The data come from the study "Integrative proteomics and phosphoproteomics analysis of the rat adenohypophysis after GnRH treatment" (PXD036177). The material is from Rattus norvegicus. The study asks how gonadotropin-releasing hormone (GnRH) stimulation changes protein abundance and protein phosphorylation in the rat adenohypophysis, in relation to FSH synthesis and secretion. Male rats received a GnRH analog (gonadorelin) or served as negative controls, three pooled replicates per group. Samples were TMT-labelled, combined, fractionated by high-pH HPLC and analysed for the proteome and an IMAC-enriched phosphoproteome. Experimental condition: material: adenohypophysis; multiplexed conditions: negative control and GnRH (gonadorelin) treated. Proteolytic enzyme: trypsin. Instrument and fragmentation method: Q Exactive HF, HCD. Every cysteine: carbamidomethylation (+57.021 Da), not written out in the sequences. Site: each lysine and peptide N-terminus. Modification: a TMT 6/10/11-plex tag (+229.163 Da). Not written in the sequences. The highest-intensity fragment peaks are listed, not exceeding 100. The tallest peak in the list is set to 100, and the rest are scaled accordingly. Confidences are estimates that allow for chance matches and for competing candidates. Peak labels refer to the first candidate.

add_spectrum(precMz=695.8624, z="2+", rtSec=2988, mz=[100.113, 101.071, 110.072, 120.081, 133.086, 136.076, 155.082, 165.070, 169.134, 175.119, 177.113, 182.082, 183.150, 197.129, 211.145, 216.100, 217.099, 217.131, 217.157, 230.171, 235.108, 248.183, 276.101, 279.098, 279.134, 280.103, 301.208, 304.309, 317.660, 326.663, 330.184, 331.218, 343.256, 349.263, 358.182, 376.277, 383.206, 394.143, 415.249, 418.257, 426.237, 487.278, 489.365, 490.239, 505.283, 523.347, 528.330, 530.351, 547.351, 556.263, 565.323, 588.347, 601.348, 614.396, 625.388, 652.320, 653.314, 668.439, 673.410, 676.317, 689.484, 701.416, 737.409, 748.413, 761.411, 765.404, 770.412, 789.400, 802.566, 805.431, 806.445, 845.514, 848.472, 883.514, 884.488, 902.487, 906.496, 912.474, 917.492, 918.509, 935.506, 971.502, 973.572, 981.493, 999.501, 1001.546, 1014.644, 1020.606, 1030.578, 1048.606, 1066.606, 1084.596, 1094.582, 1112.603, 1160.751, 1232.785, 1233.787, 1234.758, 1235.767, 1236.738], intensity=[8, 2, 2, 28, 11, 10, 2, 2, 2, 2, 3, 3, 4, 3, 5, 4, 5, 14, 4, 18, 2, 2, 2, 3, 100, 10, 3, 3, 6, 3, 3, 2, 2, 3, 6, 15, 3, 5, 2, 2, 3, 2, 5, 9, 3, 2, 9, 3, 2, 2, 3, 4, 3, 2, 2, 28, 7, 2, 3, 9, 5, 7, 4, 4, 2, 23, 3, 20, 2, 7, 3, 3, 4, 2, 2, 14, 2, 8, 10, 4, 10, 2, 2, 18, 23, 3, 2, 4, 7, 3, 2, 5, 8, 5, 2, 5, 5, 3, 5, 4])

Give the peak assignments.
279.134 is y2, 120.081 is Imm-F, 652.320 is b4, 765.404 is b5, 999.501 is b7, 981.493 is b7-H2O, 230.171 is whole tag, 935.506 is b7-CH4SO, 136.076 is Imm-Y, 1094.582 is b8-H2O, 912.474 is b6, 1084.596 is a8, 1112.603 is b8, 737.409 is a5, 848.472 is b6-CH4SO, 182.082 is y1, 505.283 is b3, 418.257 is b2, 331.218 is b1, 487.278 is b3-H2O

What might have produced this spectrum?
1. TSSM(ox)IFSIPY (0.99)

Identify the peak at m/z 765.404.
Peak at m/z 765.404, assigned b5: the first 5 residues (TSSMI), charge 1+.

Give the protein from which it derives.
Oxaloacetate tautomerase FAHD1, mitochondrial (Fahd1, Q6AYQ8), residues 159 to 168.

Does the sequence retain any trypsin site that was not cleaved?
Zero missed sites.

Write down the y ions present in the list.
y1 and y2.